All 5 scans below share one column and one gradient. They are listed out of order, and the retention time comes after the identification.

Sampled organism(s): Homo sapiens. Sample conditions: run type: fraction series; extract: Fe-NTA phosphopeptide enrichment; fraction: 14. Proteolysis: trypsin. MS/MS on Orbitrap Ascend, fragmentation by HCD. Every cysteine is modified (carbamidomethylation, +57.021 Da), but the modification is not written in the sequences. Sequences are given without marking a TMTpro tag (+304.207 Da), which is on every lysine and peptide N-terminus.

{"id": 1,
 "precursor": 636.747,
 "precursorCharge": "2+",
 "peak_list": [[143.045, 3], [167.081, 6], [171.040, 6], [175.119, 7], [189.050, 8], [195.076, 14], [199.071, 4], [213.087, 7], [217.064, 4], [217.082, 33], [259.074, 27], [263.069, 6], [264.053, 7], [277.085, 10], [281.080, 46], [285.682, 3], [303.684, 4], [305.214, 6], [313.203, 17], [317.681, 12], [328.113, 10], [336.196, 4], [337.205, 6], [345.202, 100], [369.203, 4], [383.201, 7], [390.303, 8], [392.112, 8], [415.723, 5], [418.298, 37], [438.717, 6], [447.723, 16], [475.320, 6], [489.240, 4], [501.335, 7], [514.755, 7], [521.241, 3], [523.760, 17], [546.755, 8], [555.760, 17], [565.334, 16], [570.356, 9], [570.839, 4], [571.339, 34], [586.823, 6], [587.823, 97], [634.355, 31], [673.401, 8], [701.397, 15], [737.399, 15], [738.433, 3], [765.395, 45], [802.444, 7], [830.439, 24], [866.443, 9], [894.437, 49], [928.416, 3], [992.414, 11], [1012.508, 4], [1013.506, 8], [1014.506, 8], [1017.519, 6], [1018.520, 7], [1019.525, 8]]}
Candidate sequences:
1. LM(ox)S(ph)MEM(ox)D - 0.99
Annotated peaks:
mz,ion
281.08,y2
418.30,b1
565.33,b2
992.41,b5
217.08,y2-64
263.07,y2-18
392.11,y3-18
501.34,b2-64
634.36,b3-98
765.40,b4-98
894.44,b5-98
928.42,b5-64
390.30,a1
305.21,tag ion
RT: 41.3 min

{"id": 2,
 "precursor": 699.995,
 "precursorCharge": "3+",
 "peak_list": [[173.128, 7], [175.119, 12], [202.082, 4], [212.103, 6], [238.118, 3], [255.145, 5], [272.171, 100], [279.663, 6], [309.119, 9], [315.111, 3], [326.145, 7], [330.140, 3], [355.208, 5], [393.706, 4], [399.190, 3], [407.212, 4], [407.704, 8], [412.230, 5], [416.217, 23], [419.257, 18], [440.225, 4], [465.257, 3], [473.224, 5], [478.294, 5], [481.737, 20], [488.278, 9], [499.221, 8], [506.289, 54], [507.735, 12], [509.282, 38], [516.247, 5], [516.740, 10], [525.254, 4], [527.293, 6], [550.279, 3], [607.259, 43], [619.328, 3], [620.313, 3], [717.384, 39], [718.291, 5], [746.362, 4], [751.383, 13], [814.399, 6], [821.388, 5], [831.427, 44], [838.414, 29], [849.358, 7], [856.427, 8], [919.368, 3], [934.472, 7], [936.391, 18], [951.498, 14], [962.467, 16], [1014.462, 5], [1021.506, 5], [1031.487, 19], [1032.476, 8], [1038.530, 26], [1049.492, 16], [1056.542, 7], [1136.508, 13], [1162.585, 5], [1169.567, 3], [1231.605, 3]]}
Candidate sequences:
1. NSPNNMSLSNQPGT(ph)PR - 0.99
Annotated peaks:
mz,ion
175.12,y1
272.17,y2
607.26,y5
849.36,y7
936.39,y8
1136.51,y10
419.26,b1
506.29,b2
717.38,b4
831.43,b5
962.47,b6
1049.49,b7
1162.59,b8
255.15,y2-17
355.21,y3-98
412.23,y4-98
509.28,y5-98
718.29,y6-17
751.38,y7-98
838.41,y8-98
919.37,y8-17
951.50,y9-98
1038.53,y10-98
1169.57,y11-98
488.28,b2-18
814.40,b5-17
1031.49,b7-18
1032.48,b7-17
1231.61,b9-18
478.29,a2
934.47,a6
1021.51,a7
202.08,internal-SN
212.10,internal-PN
326.15,internal-PNN
330.14,internal-SNQ
RT: 35.6 min

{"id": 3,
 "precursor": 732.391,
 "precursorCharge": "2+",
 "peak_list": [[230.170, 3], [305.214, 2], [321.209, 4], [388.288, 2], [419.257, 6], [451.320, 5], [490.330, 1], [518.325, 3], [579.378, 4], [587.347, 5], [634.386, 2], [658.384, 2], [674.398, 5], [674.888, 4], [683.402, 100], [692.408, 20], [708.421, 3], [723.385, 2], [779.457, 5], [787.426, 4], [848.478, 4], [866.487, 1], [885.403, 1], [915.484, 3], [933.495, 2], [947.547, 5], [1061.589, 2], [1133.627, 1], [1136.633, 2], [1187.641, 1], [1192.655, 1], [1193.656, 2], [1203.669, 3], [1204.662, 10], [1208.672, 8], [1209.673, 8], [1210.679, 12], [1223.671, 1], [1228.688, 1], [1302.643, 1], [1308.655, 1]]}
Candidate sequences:
1. NVS(ph)AEQK - 0.99
Annotated peaks:
mz,ion
451.32,y1
579.38,y2
708.42,y3
779.46,y4
419.26,b1
518.33,b2
885.40,b5
848.48,y5-98
947.55,y6-98
587.35,b3-98
658.38,b4-98
787.43,b5-98
915.48,b6-98
490.33,a2
683.40,parent-98^2+
723.39,parent-18^2+
305.21,tag ion
RT: 32.5 min

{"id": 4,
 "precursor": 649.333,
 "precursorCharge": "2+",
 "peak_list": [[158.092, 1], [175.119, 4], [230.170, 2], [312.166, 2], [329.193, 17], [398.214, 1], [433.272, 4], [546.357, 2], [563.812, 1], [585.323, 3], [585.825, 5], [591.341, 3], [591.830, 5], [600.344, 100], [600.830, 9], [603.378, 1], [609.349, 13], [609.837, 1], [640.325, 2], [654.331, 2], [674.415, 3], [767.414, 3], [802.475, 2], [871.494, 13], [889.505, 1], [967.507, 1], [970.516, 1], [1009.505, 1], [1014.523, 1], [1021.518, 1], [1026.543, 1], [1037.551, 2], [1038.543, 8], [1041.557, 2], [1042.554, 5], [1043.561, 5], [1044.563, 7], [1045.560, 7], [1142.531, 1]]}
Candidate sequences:
1. QLGAQS(ph)PGR - 0.99
Annotated peaks:
mz,ion
175.12,y1
329.19,y3
433.27,b1
546.36,b2
603.38,b3
674.42,b4
802.48,b5
158.09,y1-17
312.17,y3-17
398.21,y4-98
654.33,y7-98
767.41,y8-98
871.49,b6-98
600.34,parent-98^2+
640.33,parent-18^2+
RT: 31.7 min

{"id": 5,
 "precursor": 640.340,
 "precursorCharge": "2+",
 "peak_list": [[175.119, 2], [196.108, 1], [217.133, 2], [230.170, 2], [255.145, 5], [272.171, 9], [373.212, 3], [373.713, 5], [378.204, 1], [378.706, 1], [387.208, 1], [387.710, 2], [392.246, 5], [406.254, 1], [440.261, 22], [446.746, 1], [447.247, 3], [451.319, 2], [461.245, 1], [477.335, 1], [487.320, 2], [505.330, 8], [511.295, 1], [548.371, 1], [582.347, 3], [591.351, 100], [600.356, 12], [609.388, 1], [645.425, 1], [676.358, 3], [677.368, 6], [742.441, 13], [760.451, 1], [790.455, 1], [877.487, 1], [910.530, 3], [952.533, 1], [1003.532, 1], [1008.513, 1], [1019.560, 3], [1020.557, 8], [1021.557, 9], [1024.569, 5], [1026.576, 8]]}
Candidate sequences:
1. SLPQPT(ph)PR - 0.98
Annotated peaks:
mz,ion
175.12,y1
272.17,y2
392.25,b1
505.33,b2
1008.51,b6
255.15,y2-17
677.37,y6-98
790.46,y7-98
487.32,b2-18
910.53,b6-98
477.34,a2
591.35,parent-98^2+
RT: 36.4 min